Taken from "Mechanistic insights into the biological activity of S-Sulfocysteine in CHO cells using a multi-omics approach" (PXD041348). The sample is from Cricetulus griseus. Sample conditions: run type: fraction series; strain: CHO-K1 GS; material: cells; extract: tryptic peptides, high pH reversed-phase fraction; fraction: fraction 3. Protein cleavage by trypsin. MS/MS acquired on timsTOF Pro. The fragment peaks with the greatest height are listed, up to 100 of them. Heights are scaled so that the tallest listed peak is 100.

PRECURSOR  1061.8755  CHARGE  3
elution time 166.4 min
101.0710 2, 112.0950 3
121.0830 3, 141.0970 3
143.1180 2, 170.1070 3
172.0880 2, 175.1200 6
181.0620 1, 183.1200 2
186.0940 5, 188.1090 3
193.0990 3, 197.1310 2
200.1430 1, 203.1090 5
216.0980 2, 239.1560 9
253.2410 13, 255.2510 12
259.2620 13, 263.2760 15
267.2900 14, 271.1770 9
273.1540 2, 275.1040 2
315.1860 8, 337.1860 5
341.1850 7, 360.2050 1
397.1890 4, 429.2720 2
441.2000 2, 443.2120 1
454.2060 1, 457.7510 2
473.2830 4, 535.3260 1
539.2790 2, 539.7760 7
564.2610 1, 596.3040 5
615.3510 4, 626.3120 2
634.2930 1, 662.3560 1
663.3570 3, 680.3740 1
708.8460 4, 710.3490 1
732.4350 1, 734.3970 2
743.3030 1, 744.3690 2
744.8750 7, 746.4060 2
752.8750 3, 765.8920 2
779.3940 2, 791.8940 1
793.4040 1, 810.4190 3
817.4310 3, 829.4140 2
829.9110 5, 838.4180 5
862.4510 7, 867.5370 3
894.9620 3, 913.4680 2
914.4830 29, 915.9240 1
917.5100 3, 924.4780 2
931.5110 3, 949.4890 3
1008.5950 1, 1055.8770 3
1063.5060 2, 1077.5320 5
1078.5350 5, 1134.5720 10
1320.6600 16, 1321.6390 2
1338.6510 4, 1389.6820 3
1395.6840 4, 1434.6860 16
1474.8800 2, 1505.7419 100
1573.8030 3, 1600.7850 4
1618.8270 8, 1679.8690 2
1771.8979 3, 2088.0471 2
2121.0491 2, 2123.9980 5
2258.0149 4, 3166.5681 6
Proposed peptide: [+304.2071]-TEAGAQSELENALGIGGFGYPAMAAINAR (very high, 99%)
PTMs: a TMTpro tag on the N-terminus
Chemical formula: C132[13C]7H220N36[15N]2O45S
Monoisotopic mass: 3182.5991 Da
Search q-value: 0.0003
Protein match: Protein disulfide-isomerase A6 (Pdia6, A0A8C2MCQ6)
Protein positions: 342-370
Precursor neutral mass: 3182.605 Da
Residues whose order the peaks leave open: E2-G4, L9-E10, G14-I15, G17-F18, N27-A28
Peak annotations:
* 101.0710 = immonium Q
* 172.0880 = y3-NH3++
* 175.1200 = y1
* 216.0980 = QS internal
* 360.2050 = y3
* 457.7510 = y9++
* 473.2830 = y4
* 539.2790 = y10++
* 615.3510 = y6
* 663.3570 = b4
* 734.3970 = b5
* 746.4060 = y7
* 817.4310 = y8
* 862.4510 = b6
* 914.4830 = y9
* 949.4890 = b7
* 1055.8770 = precursor-H2O+++
* 1077.5320 = y10
* 1078.5350 = b8
* 1134.5720 = y11
* 1320.6600 = b10
* 1321.6390 = y13-NH3
* 1338.6510 = y13
* 1389.6820 = y28++
* 1395.6840 = y14
* 1434.6860 = b11
* 1505.7419 = b12
* 1600.7850 = b13-H2O
* 1618.8270 = b13
* 1771.8979 = b15-NH3
* 2088.0471 = y21-H2O